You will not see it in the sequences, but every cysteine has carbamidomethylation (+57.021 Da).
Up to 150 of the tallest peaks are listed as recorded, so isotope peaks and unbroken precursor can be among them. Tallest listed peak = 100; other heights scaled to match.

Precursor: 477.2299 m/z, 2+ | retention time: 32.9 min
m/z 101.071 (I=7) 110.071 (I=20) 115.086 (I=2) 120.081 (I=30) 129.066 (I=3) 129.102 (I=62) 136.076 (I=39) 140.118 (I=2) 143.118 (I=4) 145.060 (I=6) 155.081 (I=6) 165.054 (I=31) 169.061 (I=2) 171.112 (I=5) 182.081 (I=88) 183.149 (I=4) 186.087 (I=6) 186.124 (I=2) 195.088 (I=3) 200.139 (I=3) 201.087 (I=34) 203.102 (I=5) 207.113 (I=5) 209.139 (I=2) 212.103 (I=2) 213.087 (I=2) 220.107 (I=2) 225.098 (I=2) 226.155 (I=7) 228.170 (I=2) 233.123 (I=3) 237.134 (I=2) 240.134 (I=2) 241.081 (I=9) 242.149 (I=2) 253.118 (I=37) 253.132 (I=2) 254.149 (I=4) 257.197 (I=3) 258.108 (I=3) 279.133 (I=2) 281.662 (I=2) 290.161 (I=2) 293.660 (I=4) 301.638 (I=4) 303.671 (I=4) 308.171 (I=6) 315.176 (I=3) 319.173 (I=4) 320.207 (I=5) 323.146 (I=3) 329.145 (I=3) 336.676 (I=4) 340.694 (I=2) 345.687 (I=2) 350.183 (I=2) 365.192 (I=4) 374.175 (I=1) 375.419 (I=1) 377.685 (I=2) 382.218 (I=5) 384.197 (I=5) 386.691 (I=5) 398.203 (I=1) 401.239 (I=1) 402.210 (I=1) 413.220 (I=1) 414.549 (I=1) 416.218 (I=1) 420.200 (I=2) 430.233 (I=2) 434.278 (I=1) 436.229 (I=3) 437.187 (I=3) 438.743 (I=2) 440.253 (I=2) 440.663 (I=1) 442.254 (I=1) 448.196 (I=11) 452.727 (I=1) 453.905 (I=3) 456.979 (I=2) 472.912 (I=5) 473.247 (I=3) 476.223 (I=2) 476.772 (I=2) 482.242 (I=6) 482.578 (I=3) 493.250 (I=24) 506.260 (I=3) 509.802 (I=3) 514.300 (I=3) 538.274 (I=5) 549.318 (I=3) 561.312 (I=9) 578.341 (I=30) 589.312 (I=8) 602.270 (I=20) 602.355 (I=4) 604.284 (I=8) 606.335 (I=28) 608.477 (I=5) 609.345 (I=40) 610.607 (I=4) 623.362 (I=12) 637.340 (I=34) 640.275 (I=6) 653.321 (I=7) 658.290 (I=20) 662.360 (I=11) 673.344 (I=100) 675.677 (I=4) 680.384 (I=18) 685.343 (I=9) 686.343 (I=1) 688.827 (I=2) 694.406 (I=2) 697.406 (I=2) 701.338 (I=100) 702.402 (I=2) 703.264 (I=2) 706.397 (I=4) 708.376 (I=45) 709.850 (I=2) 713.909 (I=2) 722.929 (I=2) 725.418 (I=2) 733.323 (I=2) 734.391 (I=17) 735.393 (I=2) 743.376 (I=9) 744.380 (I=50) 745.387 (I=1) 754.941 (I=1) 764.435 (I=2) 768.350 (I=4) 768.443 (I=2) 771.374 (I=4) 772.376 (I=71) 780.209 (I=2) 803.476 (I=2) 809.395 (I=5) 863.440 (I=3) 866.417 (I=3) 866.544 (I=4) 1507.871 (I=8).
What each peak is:
182.081 → y1
253.118 → y2
506.260 → y5
662.360 → y6
809.395 → y7
866.417 → y8
145.060 → b2
448.196 → b4
602.270 → b6
301.638 → b6²⁺
701.338 → b7
772.376 → b8
386.691 → b8²⁺
384.197 → b4-CH4SO
538.274 → b6-CH4SO
637.340 → b7-CH4SO
708.376 → b8-CH4SO
377.685 → b8-H2O²⁺
420.200 → a4
673.344 → a7
744.380 → a8
254.149 → PGV internal
136.076 → Imm-Y
745.387 → a8 iso1
Best candidate: SGM(ox)RPGVAY (prob. 0.99)
Calculated mass: 952.4437 Da | Precursor mass error: +1.7 ppm | Intensity explained: 47% | Cleavages seen: 7 of 8 | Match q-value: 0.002 | Precursor neutral mass: 952.445 Da | Residues whose order the peaks leave open: P5-G6

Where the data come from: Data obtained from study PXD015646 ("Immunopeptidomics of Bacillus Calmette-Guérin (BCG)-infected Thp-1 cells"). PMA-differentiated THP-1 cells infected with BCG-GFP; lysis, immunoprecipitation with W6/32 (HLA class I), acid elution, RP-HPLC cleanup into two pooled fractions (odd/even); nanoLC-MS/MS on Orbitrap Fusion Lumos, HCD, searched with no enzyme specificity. Sample conditions: organism: Homo sapiens infected with Mycobacterium bovis BCG; strain: THP-1; material: macrophage-like cells (PMA-differentiated); treatment: infection with BCG-GFP; extract: HLA class I-bound peptides (W6/32 immunoprecipitation); fraction: pooled even HPLC fractions. Digestion protocol: none (no protease). Run on Orbitrap Fusion Lumos.